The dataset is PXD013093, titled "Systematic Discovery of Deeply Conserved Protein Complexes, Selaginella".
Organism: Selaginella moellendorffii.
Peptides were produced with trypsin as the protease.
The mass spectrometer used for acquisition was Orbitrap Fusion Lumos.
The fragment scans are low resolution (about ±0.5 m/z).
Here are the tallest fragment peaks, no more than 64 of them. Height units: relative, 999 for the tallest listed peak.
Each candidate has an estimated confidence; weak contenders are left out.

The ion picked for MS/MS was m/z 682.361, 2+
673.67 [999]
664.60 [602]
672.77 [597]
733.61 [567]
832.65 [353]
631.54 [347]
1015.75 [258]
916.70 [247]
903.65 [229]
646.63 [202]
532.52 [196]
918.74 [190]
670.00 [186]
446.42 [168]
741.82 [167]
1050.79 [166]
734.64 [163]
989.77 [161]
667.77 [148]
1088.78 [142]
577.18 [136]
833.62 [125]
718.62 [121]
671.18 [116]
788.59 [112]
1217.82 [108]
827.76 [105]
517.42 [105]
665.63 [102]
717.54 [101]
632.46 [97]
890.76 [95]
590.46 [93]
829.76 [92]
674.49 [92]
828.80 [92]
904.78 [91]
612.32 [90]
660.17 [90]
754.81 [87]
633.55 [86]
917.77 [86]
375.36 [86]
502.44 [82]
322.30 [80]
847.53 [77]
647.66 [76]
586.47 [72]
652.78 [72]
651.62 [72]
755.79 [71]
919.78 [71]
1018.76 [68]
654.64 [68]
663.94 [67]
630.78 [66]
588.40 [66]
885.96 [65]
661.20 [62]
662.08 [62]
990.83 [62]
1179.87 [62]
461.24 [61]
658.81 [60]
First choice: ALEFAVSEAAVEK
Estimated probability: 99%
Formula: C61H98N14O21 | Intensity explained: 51% | Cleavages seen: 11 of 12 | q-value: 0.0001 | From protein: Uncharacterized protein (SELMODRAFT_412999, D8RN09) | Organism: Selaginella moellendorffii | Stretches of unproven order: A1-L2
What each peak is: y3 +VEK at 375.36; y4 +A at 446.42; y5 +A at 517.42; y6 +E at 646.63; y7 +S at 733.61; y8 +V at 832.65; y9 +A at 903.65; y10 +F at 1050.79; y11 +E at 1179.87; y11^2 at 590.46; b5 at 532.52; b6 +V at 631.54; b7 +S at 718.62; b8 +E at 847.53; b9 +A at 918.74; b10 +A at 989.77; b11 +V at 1088.78; b12 +E at 1217.82; prec-H2O^2 at 673.67; b6 isotope at 632.46; y6 isotope at 647.66; y7 isotope at 734.64; y8 isotope at 833.62; y9 isotope at 904.78; b9 isotope at 919.78; b10 isotope at 990.83